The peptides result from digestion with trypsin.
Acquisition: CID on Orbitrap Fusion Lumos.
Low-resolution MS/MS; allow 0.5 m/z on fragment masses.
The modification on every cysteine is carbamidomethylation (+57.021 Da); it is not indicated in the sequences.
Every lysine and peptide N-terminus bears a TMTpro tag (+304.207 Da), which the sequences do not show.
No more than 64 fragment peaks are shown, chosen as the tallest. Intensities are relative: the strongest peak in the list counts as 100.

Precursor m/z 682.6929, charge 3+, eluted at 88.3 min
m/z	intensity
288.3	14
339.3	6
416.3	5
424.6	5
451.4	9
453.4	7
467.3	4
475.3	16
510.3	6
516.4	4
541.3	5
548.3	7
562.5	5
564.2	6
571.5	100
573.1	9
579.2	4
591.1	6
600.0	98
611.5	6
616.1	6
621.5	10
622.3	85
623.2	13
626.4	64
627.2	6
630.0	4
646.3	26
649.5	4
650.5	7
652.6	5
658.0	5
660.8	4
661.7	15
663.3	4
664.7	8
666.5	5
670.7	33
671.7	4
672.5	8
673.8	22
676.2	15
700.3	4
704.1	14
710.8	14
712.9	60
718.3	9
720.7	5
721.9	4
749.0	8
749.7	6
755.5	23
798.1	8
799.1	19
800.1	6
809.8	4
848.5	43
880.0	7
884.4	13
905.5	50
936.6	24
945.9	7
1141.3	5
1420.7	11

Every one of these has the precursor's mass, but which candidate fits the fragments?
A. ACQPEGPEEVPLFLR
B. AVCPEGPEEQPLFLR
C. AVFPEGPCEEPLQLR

It's C: AVFPEGPCEEPLQLR. b and y ions matched in the spectrum: 5 for A, 6 for B and 15 for C.

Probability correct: 0.99
Ions assigned: 288.3 -> y2, 416.3 -> y3, 626.4 -> y5, 755.5 -> y6, 884.4 -> y7, 571.5 -> y9 2+, 600.0 -> y10 2+, 712.9 -> y12 2+, 475.3 -> b2, 622.3 -> b3, 848.5 -> b5, 905.5 -> b6, 646.3 -> b9 2+, 1420.7 -> b10, 710.8 -> b10 2+, 880.0 -> b13 2+, 936.6 -> b14 2+, 704.1 -> y12-H2O 2+, 623.2 -> b3 13C, 627.2 -> y5 13C